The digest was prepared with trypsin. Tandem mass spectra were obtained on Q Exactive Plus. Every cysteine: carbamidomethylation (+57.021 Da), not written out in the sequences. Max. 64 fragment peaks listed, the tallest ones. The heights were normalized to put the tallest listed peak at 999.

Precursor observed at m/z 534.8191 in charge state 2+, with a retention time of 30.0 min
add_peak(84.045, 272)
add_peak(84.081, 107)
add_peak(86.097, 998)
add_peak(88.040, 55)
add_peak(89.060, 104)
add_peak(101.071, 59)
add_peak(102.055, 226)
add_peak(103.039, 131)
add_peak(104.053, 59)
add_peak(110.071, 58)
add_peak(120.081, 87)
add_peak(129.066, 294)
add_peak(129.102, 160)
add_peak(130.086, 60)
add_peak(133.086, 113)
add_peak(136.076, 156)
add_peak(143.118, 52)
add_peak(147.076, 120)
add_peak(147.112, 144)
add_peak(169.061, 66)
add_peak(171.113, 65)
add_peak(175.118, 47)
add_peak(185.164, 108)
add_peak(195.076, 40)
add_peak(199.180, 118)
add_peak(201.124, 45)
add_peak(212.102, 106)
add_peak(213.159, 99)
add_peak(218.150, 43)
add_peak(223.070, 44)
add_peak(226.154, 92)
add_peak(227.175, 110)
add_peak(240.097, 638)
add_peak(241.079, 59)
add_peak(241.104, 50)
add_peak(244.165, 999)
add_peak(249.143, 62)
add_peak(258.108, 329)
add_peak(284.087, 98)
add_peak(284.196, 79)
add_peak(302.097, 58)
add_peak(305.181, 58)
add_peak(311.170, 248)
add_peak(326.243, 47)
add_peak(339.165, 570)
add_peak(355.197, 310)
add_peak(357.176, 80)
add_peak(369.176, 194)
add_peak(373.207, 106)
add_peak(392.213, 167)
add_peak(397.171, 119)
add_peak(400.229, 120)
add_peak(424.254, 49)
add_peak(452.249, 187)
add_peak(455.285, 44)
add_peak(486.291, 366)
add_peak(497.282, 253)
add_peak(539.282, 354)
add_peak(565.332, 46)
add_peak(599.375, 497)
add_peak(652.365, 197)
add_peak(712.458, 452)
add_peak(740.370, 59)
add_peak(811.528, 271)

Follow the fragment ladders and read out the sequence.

For precursor m/z 534.8191 and charge 2+: neutral mass 1067.624 Da.

y-ion ladder, read starting at the C-terminus, from H2O plus a proton (19.018):
y1 147.112: +128.094 = K
y2 244.165: +97.053 = P
y3 373.207: +129.042 = E
y4 486.291: +113.084 = L/I
y5 599.375: +113.084 = L/I
y6 712.458: +113.083 = L/I
y7 811.528: +99.070 = V
Step from the final y ion to the whole peptide (MH+): 257.10 = a gap that could be A + W, or C(+57.02) + P, or E + Q

b series from the N-terminal end, starting value H+ (1.007):
b2 258.108: +257.101 = a gap that could be A + W, or C(+57.02) + P, or E + Q
b3 357.176: +99.068 = V

From these steps alone: (257.101 Da)VLLLEPK. Read L as L or I.

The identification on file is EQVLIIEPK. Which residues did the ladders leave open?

EQ accounts for the 257.101 gap (calc. 257.101).
Peptide mass: 1067.623 Da (calculated).

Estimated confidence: very high, 99%
Identified fragments: 244.165 is y(2), 86.097 is Imm-L/I, 240.097 is b(2)-H2O, 339.165 is b(3)-H2O, 599.375 is y(5), 712.458 is y(6), 486.291 is y(4), 258.108 is b(2), 355.197 is y(3)-H2O, 84.045 is Imm-E-H2O, 811.528 is y(7), 102.055 is a(1), 452.249 is b(4)-H2O, 129.102 is y(1)-H2O, 147.112 is y(1), 199.180 is internal LI-CO, 227.175 is internal LI, 185.164 is internal VL-CO, 84.081 is Imm-K-NH3, 373.207 is y(3), 213.159 is internal VL, 226.154 is y(2)-H2O, 357.176 is b(3), 130.086 is y(1)-NH3, 101.071 is Imm-Q, 241.079 is b(2)-NH3, 326.243 is internal VLI, 565.332 is b(5)-H2O
Another precursor seems to contribute: EGDLLFSSAK (2+, m/z 533.77): 218.150 is y(2), 302.097 is b(3), 305.181 is y(3), 392.213 is y(4), 539.282 is y(5), 652.365 is y(6)